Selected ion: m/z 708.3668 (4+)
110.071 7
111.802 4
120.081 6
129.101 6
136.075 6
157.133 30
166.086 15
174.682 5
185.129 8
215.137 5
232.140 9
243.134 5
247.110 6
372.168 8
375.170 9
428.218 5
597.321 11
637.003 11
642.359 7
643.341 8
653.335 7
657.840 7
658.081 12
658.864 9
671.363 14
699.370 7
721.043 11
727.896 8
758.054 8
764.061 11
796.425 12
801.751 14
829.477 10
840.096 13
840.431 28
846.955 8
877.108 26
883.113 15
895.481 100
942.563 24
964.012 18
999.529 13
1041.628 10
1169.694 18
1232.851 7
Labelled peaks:
y2 +GR 232.140
y6 642.359
y12²⁺ 671.363
y13²⁺ +I 727.896
y14²⁺ +H 796.425
y15²⁺ +T 846.955
y16²⁺ +P 895.481
y16³⁺ 597.321
y17²⁺ +H 964.012
y18²⁺ +A 999.529
y19³⁺ +Y 721.043
y20³⁺ +E 764.061
y21³⁺ +L 801.751
y22³⁺ +D 840.096
b2 +AI 185.129
b4 +QD 428.218
a2 157.133
internal LE-CO 215.137
internal LE 243.134
internal YAH 372.168
imm H 110.071
imm Y 136.075
y22³⁺ iso1 840.431
Putative IDs:
#1 AIQDLEYAHPTHIQAAC(cam)LRPALEGR, probability 99%
Elemental formula: C123H196N38O37S | Monoisotopic mass: 2829.4344 Da | Precursor error: +1.3 ppm | Bonds covered: 14 of 24 | Source protein: DEAD/DEAH box RNA helicase family protein (TGME49_219200, S8EN05) | Organism: Toxoplasma gondii | Measured neutral mass: 2829.438 Da | Stretches of unproven order: A1-I2, Q14-R19, P20-E23, G24-R25

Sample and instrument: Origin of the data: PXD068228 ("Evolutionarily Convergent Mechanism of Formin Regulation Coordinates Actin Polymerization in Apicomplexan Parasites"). Sample species: Toxoplasma gondii ME49. Sample conditions: strain: ME49; extract: in-gel tryptic digest. Enzyme: trypsin. Acquired on Orbitrap Eclipse.